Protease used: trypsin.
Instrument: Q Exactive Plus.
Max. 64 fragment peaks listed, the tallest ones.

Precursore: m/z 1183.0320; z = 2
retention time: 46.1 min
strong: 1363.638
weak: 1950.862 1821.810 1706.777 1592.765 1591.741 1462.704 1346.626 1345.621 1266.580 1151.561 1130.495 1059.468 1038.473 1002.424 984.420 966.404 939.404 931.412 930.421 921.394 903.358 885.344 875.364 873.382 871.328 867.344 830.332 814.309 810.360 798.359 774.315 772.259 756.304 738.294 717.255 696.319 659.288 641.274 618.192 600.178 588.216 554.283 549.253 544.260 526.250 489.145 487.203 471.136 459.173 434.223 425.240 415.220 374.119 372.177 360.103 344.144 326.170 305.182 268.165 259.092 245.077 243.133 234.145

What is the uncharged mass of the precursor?
2364.049 Da, found by subtracting 1.00728 from the m/z and multiplying the difference by 2.

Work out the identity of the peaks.
234.15: y2 +SK, 305.18: y3 +A, 434.22: y4 +E, 549.25: y5 +D, 696.32: y6 +F, 810.36: y7 +N, 939.40: y8 +E, 1038.47: y9 +V, 1151.56: y10 +L, 1266.58: y11 +D, 1363.64: y12 +P, 1462.70: y13 +V, 1591.74: y14 +E, 1706.78: y15 +D, 1821.81: y16 +D, 1950.86: y17 +E, 415.22: b4, 544.26: b5 +E, 659.29: b6 +D, 774.32: b7 +D, 903.36: b8 +E, 1002.42: b9 +V, 921.39: y8-H2O, 1345.62: y12-H2O, 268.17: b3-H2O, 526.25: b5-H2O, 641.27: b6-H2O, 756.30: b7-H2O, 885.34: b8-H2O, 984.42: b9-H2O, 875.36: a8, 243.13: internal IE, 245.08: internal ED, 259.09: internal EE, 326.17: internal EVP, 344.14: internal DEV, 360.10: internal EDD, 372.18: internal IEE, 374.12: internal EED, 425.24: internal VPDL, 459.17: internal DDEV, 487.20: internal IEED, 489.15: internal EEDD, 554.28: internal PDLVE, 1346.63: y12-H2O 13C

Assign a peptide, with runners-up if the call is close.
ATIEEDDEVPDLVENFDEASK
ID confidence: high, 99%

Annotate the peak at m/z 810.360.
m/z 810.360 corresponds to y7, i.e. the last 7 residues (NFDEASK), charge 1+.

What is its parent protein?
Transcription factor BTF3 (NEZAVI_LOCUS12639, A0A9P0MUR0), residues 128 to 148.

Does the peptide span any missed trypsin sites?
Zero missed sites.